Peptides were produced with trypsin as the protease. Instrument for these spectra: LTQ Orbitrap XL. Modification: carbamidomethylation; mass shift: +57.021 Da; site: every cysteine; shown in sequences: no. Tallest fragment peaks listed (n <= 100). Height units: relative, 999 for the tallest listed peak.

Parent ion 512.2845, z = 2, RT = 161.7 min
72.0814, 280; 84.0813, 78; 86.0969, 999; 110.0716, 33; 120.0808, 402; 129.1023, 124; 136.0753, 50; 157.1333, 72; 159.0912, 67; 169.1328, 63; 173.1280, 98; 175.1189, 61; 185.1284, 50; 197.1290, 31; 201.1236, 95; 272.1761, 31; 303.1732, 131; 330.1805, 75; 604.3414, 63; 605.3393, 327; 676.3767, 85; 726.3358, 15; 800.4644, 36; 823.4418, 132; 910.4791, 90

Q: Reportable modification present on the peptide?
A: No, there is none to report.

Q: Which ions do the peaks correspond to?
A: y1 at 175.1189 | y5 at 605.3393 | y5^2 at 303.1732 | y6 at 676.3767 | y7 at 823.4418 | y8 at 910.4791 | b2 at 201.1236 | b3-H2O at 330.1805 | a2 at 173.1280 | int. PV-CO at 169.1328 | int. PV at 197.1290 | immonium V at 72.0814 | immonium L/I at 86.0969 | immonium F at 120.0808

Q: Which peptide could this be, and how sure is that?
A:
- ISFAPVFSR	firm, 99%